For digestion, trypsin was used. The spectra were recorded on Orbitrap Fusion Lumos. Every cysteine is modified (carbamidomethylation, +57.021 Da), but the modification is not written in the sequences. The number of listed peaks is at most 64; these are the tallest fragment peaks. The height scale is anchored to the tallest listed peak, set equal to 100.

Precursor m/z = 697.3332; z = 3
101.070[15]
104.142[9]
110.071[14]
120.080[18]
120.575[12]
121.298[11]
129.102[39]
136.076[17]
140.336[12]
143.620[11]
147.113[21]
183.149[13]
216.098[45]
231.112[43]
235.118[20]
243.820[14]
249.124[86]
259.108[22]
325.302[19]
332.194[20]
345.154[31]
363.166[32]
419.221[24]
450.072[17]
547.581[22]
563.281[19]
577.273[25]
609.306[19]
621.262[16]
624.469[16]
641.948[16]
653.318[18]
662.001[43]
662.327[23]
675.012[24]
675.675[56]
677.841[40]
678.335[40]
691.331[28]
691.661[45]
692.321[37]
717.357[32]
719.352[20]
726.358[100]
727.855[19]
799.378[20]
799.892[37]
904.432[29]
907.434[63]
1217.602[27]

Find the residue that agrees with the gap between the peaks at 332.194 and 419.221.
The match is serine (S): gap 87.027, residue mass 87.032.

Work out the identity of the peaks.
| m/z | ion |
|---|---|
| 147.113 | y1 |
| 332.194 | y3 |
| 419.221 | y4 |
| 719.352 | y6 |
| 904.432 | y8 |
| 1217.602 | y11 |
| 609.306 | y11 2+ |
| 677.841 | y12 2+ |
| 726.358 | y13 2+ |
| 799.892 | y14 2+ |
| 907.434 | y16 2+ |
| 129.102 | y1-H2O |
| 717.357 | y13-H2O 2+ |
| 259.108 | b2-H2O |
| 621.262 | b5-H2O |
| 249.124 | a2 |
| 691.331 | p-H2O 3+ |
| 691.661 | p-NH3 3+ |
| 216.098 | internal SQ |
| 235.118 | internal PH |
| 345.154 | internal FSQ-H2O |
| 363.166 | internal FSQ |
| 101.070 | immonium Q |
| 110.071 | immonium H |
| 120.080 | immonium F |
| 136.076 | immonium Y |

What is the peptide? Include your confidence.
1. EFSQFPHGQKGQHYSGQK (0.99)

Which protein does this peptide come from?
Semenogelin-1 (SEMG1, P04279), residues 35 to 52.

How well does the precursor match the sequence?
Calculated m/z 697.3328 implies an error of +0.6 ppm.